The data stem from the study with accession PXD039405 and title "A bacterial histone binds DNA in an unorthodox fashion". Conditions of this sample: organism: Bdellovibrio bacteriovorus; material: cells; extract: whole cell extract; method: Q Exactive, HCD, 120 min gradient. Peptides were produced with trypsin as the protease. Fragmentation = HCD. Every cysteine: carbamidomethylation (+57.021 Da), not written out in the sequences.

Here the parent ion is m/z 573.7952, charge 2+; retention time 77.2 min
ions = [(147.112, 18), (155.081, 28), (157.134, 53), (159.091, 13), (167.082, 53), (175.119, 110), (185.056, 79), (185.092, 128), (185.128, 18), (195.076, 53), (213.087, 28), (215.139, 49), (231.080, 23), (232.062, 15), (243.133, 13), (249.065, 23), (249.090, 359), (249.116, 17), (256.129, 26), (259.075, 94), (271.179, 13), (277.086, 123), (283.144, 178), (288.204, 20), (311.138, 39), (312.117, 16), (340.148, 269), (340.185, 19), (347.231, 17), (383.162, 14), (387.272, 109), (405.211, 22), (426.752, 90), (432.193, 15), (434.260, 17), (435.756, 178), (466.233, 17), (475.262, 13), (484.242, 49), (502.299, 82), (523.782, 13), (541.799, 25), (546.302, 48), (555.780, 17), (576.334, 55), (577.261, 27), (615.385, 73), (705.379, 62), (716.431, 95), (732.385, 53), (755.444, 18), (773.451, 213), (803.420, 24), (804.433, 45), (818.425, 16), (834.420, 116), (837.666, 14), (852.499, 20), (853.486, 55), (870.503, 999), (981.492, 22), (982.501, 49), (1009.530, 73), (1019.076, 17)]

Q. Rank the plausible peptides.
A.
1. M[Oxidation]EPGTIDVIR (0.99)

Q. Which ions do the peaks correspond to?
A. 155.081 -> internal PG | 175.119 -> y(1) | 213.087 -> b(2)-CH4SO | 215.139 -> internal TI | 249.090 -> a(2) | 256.129 -> internal PGT | 259.075 -> b(2)-H2O | 271.179 -> y(2)-NH3 | 277.086 -> b(2) | 288.204 -> y(2) | 387.272 -> y(3) | 426.752 -> y(8)-H2O^2 | 435.756 -> y(8)^2 | 484.242 -> internal PGTID | 502.299 -> y(4) | 541.799 -> precursor-CH4SO^2 | 615.385 -> y(5) | 716.431 -> y(6) | 755.444 -> y(7)-H2O | 773.451 -> y(7) | 852.499 -> y(8)-H2O | 853.486 -> y(8)-NH3 | 870.503 -> y(8)
Another precursor seems to contribute: YFEEAASSLK, charge 2, m/z 572.78; its peaks: 147.112 -> y(1) | 311.138 -> b(2) | 347.231 -> y(3) | 434.260 -> y(4) | 576.334 -> y(6) | 705.379 -> y(7) | 834.420 -> y(8) | 981.492 -> y(9)